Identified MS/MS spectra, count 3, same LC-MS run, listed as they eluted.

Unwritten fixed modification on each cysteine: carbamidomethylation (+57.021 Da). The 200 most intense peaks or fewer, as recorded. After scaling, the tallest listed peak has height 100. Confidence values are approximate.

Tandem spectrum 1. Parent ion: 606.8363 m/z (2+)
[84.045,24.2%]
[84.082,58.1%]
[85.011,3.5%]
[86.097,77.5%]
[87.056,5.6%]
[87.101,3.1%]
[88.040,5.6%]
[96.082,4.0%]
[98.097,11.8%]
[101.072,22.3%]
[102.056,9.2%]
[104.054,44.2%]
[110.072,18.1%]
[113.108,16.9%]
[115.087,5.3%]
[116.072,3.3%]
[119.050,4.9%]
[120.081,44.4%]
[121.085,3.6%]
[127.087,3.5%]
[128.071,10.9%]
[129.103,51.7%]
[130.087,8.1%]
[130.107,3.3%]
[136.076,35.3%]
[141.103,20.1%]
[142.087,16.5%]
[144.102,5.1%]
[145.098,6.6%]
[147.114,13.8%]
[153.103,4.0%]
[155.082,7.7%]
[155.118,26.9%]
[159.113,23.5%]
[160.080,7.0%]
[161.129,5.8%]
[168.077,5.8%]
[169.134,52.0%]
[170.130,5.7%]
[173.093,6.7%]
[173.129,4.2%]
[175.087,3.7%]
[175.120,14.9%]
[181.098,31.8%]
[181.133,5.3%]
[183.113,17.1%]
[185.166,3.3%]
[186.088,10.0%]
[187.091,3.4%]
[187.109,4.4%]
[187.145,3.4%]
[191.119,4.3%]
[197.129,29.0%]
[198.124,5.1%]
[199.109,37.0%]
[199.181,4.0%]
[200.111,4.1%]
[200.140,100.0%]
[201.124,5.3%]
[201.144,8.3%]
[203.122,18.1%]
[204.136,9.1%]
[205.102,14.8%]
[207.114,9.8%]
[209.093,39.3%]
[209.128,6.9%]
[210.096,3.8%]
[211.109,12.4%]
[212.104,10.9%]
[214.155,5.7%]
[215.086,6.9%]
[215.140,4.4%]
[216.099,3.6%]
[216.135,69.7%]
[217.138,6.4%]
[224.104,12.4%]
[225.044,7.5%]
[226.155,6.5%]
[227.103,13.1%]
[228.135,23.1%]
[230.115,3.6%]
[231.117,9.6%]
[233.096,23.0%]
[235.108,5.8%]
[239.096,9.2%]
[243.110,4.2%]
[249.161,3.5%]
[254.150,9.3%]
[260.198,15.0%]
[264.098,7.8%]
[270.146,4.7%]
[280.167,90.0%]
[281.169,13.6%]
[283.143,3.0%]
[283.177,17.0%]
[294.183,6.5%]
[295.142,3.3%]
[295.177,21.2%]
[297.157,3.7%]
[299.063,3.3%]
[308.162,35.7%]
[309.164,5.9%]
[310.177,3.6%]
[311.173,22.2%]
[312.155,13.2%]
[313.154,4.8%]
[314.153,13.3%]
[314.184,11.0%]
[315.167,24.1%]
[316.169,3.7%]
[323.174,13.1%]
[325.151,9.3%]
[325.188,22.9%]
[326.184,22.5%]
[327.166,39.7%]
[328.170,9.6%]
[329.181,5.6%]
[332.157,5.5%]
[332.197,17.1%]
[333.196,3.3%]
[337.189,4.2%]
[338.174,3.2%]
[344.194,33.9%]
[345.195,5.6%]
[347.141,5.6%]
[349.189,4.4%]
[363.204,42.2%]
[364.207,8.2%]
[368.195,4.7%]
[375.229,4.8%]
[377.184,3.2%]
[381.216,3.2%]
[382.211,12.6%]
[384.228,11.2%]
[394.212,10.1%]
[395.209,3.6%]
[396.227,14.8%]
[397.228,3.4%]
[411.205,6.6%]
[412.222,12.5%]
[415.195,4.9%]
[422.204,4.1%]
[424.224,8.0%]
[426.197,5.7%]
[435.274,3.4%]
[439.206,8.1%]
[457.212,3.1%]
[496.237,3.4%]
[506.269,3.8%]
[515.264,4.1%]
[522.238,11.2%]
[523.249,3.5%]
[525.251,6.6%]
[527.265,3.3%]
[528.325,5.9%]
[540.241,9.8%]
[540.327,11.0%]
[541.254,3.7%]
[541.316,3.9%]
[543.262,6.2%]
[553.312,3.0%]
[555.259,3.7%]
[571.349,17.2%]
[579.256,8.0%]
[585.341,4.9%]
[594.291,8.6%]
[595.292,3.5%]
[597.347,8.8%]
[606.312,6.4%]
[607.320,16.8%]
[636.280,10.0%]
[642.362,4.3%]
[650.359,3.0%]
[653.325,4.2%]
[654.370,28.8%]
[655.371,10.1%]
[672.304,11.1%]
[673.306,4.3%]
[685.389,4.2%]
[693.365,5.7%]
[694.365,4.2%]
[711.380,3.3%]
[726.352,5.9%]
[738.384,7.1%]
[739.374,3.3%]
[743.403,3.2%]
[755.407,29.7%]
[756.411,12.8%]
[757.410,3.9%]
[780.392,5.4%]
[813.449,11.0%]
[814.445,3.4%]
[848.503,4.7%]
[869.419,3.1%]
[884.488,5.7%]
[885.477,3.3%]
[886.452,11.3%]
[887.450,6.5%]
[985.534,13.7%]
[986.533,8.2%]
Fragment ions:
ion	m/z
y1 +K	147.11
y2 +I	260.20
y3 +D	375.23
y5 +PV	571.35
y6 +N	685.39
y8 +GA	813.45
y9 +A	884.49
y10 +T	985.53
b2 +NI	228.14
b3 +T	329.18
b8	739.37
y1-H2O	129.10
y1-NH3	130.09
b2-NH3	211.11
b3-H2O	311.17
b3-NH3	312.16
b4-H2O	382.21
a1	87.06
a2	200.14
a8	711.38
immonium K-NH3	84.08
immonium L/I	86.10
immonium D	88.04
immonium L/I M+1	87.10
y1-H2O M+1	130.11
a2 M+1	201.14
y8 M+1	814.45
y10 M+1	986.53
Sequence: NITAGANPVDIK (prob. 90%)
Calculated mass: 1211.6510 Da; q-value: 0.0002; Neutral mass: 1211.658 Da; Order not fixed by the main ion series: N1-I2, G5-A6

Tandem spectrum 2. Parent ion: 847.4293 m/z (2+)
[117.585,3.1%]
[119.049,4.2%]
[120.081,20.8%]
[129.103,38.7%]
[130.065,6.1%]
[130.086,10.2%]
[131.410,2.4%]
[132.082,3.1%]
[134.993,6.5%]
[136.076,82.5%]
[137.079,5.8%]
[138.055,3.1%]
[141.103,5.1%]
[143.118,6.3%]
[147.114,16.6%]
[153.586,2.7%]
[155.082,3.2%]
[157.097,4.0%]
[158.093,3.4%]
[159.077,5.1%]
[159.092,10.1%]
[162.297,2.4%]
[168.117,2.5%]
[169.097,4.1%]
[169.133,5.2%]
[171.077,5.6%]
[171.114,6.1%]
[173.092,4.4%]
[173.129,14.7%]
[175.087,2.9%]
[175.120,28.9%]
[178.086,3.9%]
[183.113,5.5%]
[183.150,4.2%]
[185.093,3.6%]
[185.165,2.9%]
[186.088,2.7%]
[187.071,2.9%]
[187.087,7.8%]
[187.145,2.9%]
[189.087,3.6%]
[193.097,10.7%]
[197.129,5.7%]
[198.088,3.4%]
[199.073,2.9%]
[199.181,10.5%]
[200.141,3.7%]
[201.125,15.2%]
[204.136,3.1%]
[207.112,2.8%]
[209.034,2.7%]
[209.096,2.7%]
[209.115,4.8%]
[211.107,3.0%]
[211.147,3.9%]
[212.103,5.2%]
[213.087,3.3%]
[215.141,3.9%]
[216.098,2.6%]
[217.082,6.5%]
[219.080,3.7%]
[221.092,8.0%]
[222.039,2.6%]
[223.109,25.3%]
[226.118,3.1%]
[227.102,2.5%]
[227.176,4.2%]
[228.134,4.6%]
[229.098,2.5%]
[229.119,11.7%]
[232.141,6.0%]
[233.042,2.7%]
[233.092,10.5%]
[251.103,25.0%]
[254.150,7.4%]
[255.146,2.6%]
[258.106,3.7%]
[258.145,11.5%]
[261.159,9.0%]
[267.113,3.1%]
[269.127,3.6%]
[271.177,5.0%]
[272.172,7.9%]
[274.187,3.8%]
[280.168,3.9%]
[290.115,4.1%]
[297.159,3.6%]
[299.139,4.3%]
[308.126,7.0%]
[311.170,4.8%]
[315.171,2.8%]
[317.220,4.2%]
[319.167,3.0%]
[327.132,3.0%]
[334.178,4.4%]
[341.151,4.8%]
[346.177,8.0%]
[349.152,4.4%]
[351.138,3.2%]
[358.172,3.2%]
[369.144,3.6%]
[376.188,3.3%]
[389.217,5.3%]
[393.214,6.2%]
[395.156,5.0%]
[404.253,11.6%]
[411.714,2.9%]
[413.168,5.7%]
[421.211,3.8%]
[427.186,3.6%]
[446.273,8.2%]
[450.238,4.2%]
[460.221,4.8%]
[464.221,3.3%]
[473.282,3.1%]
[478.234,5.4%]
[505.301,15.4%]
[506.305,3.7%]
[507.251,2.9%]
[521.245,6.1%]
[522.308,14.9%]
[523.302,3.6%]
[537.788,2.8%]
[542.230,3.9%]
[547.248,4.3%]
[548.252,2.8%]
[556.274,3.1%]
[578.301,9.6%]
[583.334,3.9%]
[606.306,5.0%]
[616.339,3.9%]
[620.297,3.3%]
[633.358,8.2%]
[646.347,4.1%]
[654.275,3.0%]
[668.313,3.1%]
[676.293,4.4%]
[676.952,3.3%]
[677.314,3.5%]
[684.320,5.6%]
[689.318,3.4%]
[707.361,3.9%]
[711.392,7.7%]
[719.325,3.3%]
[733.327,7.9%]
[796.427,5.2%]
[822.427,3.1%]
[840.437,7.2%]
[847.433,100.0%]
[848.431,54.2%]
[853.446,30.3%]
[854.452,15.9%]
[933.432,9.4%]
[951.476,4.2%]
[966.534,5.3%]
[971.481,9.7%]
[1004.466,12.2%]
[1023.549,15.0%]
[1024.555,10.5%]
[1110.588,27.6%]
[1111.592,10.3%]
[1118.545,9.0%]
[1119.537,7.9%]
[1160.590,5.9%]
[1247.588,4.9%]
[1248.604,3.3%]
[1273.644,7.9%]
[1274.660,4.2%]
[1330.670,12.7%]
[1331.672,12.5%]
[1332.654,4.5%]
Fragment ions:
ion	m/z
y1 +K	147.11
y3 +GI	317.22
y4 +S	404.25
y5 +T	505.30
y6 +Q	633.36
y7 +Y	796.43
y8 +G	853.45
y9 +I	966.53
y10 +G	1023.55
y11 +S	1110.59
y12 +Y	1273.64
y13 +G	1330.67
b2 +YS	251.10
b4 +IG	421.21
y1-H2O	129.10
y1-NH3	130.09
y6-NH3	616.34
b2-H2O	233.09
b3-H2O	346.18
a2	223.11
a4	393.21
prec²⁺	847.43
internal-GIG	228.13
internal-SIG	258.15
internal-GYS-H2O	290.12
internal-GYS	308.13
internal-SGIG	315.17
internal-IGY	334.18
internal-GYQ	349.15
immonium Y	136.08
immonium Y M+1	137.08
y5 M+1	506.31
y8 M+1	854.45
y10 M+1	1024.56
y11 M+1	1111.59
y13 M+1	1331.67
Sequence: YSIGYSGIGYQTSGIK (prob. 99%)
Calculated mass: 1692.8359 Da; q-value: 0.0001; Neutral mass: 1692.844 Da; Order not fixed by the main ion series: Y1-S2, G14-I15

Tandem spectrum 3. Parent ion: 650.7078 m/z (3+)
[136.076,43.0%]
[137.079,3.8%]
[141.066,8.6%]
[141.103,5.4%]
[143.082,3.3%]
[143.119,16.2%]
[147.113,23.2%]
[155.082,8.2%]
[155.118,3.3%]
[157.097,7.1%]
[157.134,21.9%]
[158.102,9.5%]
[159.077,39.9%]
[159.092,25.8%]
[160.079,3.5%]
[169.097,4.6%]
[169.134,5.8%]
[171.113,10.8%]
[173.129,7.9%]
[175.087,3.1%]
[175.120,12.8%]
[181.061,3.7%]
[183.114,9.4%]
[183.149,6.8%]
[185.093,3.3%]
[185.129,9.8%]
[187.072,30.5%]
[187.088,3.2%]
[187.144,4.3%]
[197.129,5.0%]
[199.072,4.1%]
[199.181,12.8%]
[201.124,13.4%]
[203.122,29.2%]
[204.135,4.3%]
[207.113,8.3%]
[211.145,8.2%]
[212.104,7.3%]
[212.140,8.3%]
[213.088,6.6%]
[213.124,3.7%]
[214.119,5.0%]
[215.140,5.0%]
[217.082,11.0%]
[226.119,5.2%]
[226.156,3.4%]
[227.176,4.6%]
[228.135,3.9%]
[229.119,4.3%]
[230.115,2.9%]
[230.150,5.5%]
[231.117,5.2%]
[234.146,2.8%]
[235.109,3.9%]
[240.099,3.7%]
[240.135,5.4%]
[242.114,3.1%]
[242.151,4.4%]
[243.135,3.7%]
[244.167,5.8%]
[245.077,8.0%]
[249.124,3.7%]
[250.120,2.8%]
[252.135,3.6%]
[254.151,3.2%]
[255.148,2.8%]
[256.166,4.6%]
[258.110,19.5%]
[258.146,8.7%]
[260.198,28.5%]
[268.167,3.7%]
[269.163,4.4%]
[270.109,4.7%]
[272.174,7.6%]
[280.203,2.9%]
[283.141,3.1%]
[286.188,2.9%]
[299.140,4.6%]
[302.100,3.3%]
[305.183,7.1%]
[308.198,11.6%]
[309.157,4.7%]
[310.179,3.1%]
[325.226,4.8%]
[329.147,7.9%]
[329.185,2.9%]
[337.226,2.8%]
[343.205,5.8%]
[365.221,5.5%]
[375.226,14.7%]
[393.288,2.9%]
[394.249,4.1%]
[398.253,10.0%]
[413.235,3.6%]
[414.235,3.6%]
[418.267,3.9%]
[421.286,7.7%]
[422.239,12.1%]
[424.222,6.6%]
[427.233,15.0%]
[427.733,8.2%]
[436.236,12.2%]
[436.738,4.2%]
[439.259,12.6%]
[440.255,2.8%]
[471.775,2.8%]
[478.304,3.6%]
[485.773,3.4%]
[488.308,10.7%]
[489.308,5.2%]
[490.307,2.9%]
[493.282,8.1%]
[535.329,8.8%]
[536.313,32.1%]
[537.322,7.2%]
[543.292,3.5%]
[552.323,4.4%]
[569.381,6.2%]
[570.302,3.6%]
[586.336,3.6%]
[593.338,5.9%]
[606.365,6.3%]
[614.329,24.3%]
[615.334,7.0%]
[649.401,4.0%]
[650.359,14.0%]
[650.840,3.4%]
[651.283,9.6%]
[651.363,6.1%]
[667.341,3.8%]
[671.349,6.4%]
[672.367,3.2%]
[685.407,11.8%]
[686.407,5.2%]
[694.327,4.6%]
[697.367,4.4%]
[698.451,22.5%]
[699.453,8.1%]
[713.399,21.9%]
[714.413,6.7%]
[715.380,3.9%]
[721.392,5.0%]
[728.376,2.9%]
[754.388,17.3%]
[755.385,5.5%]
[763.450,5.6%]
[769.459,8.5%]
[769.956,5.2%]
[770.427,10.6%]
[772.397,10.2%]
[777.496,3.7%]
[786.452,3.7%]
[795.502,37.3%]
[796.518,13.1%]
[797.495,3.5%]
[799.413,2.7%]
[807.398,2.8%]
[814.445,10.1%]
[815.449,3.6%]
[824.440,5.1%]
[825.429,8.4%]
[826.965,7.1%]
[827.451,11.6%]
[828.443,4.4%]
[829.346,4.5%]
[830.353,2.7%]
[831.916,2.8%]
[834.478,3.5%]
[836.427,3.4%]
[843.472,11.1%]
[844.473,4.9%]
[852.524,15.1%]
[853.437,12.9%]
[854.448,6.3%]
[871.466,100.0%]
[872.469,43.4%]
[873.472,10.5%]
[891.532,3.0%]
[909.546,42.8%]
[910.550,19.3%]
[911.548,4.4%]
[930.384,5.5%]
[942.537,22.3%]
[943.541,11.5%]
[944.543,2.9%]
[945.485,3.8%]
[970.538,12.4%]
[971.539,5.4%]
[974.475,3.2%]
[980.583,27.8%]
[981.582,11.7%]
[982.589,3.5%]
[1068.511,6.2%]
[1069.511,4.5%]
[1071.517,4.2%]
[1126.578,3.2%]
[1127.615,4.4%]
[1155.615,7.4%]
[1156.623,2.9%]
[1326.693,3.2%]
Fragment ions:
ion	m/z
y1 +K	147.11
y2 +I	260.20
y3 +D	375.23
y4 +I	488.31
y6 +PL	698.45
y7 +P	795.50
y7²⁺	398.25
y8 +G	852.52
y9 +G	909.55
y10 +A	980.58
b2 +GI	171.11
b5 +RDT	543.29
b6 +A	614.33
b7 +V	713.40
b8 +T	814.45
b9 +G	871.47
b9²⁺	436.24
b10 +V	970.54
b10²⁺	485.77
b13 +AGG	1155.62
y7-H2O	777.50
y9-H2O	891.53
b9-H2O²⁺	427.23
a2	143.12
a6	586.34
a7	685.41
a8	786.45
a9	843.47
a10	942.54
a13	1127.62
internal-GGP	212.10
internal-GVA	228.14
internal-VTG-H2O	240.14
internal-GPP	252.14
internal-VTG	258.15
internal-AGGP	283.14
internal-PPL	308.20
internal-GGPP	309.16
internal-AVTG	329.19
internal-GPPL	365.22
internal-PPLI	421.29
internal-PLID	439.26
internal-PPLID	536.31
b9-H2O²⁺ M+1	427.73
b9²⁺ M+1	436.74
y4 M+1	489.31
y4 M+2	490.31
b6 M+1	615.33
a7 M+1	686.41
y6 M+1	699.45
b8 M+1	815.45
a9 M+1	844.47
b9 M+1	872.47
b9 M+2	873.47
y9 M+1	910.55
y9 M+2	911.55
a10 M+1	943.54
a10 M+2	944.54
b10 M+1	971.54
y10 M+1	981.58
y10 M+2	982.59
b13 M+1	1156.62
Sequence: GIRDTAVTGVAGGPPLIDIK (prob. 99%)
Calculated mass: 1949.0946 Da; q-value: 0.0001; Neutral mass: 1949.102 Da; Order not fixed by the main ion series: G1-I2, R3-T5, P15-L16

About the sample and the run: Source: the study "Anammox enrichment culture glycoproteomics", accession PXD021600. Species listed for the study: Candidatus Kuenenia stuttgartensis and Candidatus Brocadia sapporoensis. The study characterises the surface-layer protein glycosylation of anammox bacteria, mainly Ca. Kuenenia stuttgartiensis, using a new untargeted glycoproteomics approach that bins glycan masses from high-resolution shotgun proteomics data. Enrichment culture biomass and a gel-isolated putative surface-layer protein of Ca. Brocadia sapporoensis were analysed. The enzyme used for digestion was trypsin. Mass spectrometer Q Exactive, fragmentation HCD.